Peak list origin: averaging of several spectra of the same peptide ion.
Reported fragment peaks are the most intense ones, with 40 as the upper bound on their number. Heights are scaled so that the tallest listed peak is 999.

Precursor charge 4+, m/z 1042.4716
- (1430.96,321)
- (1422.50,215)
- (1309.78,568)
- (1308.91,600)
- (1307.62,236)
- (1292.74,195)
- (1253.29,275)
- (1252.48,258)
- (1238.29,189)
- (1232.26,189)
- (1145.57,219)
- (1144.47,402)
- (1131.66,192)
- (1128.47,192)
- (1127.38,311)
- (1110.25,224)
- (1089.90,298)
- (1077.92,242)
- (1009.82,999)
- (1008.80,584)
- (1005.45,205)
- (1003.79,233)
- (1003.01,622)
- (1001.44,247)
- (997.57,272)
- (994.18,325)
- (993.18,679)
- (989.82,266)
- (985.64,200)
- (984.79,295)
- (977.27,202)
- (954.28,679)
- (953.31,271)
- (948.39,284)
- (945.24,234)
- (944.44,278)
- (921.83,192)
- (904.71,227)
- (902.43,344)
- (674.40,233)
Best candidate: DKETSLS[+79.9663]PQKENIQNIEQNNINNQYNQNNSNDNPK
Posterior probability: 0.65
Could also be: DKETS[+79.9663]LSPQKENIQNIEQNNINNQYNQNNSNDNPK (0.15); DKET[+79.9663]SLSPQKENIQNIEQNNINNQYNQNNSNDNPK (0.10)
Localization is not certain.
Annotation under the best match: 902.43: y8; 1144.47: y10; 1307.62: y11; 1003.01: y17^2+; 1131.66: y19^2+; 1252.48: b21^2+; 1430.96: b24^2+; 954.28: b24^3+; 1008.80: b25^3+; 1127.38: b28^3+; 904.71: b16-H3PO4^2+; 674.40: y6 or b6; 1232.26: y31^3+ or b31^3+; 1422.50: y24^2+ or b24-NH3^2+; 1145.57: y10 13C

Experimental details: The sample under study is from Plasmodium falciparum. Which fragmentation method? CID. Fragment masses are of low resolution, good to about 0.5 m/z.